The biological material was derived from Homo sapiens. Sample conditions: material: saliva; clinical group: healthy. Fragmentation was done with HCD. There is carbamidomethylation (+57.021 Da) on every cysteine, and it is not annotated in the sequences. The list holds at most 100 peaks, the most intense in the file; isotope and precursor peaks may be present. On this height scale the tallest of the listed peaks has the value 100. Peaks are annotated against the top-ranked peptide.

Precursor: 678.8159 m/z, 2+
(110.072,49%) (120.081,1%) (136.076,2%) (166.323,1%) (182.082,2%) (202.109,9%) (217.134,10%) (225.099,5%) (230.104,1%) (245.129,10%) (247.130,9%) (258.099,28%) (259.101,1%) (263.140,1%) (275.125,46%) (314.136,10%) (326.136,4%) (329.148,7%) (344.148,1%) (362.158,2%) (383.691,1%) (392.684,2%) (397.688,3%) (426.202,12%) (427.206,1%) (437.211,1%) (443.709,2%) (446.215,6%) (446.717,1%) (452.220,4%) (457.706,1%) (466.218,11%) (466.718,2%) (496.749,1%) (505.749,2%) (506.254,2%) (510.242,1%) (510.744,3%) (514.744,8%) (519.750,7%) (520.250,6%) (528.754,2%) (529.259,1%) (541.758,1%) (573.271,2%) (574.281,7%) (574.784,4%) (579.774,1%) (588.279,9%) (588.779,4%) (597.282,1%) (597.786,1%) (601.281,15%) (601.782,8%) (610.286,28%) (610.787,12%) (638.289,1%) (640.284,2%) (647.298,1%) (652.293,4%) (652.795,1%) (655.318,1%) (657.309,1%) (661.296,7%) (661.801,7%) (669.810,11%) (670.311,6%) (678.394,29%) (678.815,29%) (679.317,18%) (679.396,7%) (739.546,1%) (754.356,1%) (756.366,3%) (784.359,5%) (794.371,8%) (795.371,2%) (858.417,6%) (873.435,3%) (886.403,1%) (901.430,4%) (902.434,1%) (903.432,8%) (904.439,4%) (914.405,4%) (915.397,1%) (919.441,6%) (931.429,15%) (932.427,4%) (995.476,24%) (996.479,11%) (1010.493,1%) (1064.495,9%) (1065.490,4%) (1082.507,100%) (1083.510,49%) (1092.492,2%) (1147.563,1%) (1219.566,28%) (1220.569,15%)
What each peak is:
182.08,y1
329.15,y2
426.20,y3
573.27,y4
858.42,y6
995.48,y7
1082.51,y8
541.76,y8++
1219.57,y9
610.29,y9++
275.13,b2
362.16,b3
655.32,b5
784.36,b6
392.68,b6++
931.43,b7
466.22,b7++
514.74,b8++
588.28,b9++
1064.50,y8-H2O
601.28,y9-H2O++
344.15,b3-H2O
638.29,b5-NH3
914.41,b7-NH3
457.71,b7-NH3++
247.13,a2
756.37,a6
903.43,a7
669.81,prec-H2O++
678.82,prec++
217.13,int(FP-CO)
225.10,int(HS)
245.13,int(FP)
510.24,int(SHRE)
110.07,imm. H
120.08,imm. F
136.08,imm. Y
427.21,y3 isotope
466.72,b7++ isotope
588.78,b9++ isotope
601.78,y9-H2O++ isotope
610.79,y9++ isotope
670.31,prec-H2O++ isotope
679.32,prec++ isotope
904.44,a7 isotope
932.43,b7 isotope
996.48,y7 isotope
1065.49,y8-H2O isotope
1083.51,y8 isotope
1220.57,y9 isotope
Best hit: HHSHREFPFY 99%
Formula: C64H81N19O15
Calculated monoisotopic mass: 1355.6160 Da
Intensity explained: 75%
Bonds covered: 9 of 9
Observed mass: 1355.617 Da